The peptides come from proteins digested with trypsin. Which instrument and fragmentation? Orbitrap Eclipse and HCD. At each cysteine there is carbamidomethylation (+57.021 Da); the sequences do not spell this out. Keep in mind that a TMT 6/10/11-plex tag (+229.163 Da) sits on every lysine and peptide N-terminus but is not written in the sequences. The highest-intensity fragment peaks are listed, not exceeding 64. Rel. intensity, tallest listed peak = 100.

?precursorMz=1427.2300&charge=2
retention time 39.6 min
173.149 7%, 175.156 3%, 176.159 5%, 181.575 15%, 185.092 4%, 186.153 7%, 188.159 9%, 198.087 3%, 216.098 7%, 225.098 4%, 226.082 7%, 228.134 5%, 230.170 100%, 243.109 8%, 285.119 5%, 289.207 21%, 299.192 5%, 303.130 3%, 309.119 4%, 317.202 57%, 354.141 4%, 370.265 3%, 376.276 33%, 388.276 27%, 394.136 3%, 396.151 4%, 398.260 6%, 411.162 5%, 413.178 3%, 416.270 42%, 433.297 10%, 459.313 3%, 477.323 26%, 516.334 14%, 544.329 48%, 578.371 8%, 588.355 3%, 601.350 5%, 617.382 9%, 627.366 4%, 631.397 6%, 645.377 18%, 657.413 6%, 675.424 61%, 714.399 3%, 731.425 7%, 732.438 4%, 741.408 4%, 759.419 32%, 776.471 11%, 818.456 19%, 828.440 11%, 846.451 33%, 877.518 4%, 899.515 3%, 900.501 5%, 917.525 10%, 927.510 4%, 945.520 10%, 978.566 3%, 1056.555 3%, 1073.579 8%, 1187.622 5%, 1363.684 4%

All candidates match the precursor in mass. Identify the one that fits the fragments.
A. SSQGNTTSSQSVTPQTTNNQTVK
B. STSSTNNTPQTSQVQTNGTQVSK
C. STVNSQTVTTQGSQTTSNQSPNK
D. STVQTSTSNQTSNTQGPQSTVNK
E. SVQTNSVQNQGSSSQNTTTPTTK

Candidate E.

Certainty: 99%
Peak labels: 198.087 [internal TN-H2O] | 216.098 [internal TN] | 228.134 [internal VQ] | 230.170 [tag ion] | 243.109 [internal QN] | 285.119 [internal TNS-H2O] | 289.207 [a1] | 303.130 [internal TNS] | 317.202 [b1] | 376.276 [y1] | 388.276 [a2] | 398.260 [b2-H2O] | 416.270 [b2] | 459.313 [y2-H2O] | 477.323 [y2] | 516.334 [a3] | 544.329 [b3] | 578.371 [y3] | 617.382 [a4] | 627.366 [b4-H2O] | 645.377 [b4] | 657.413 [y4-H2O] | 675.424 [y4] | 731.425 [a5] | 741.408 [b5-H2O] | 759.419 [b5] | 776.471 [y5] | 818.456 [a6] | 828.440 [b6-H2O] | 846.451 [b6] | 877.518 [y6] | 917.525 [a7] | 927.510 [b7-H2O] | 945.520 [b7] | 978.566 [y7] | 1056.555 [b8-NH3] | 1073.579 [b8] | 1187.622 [b9]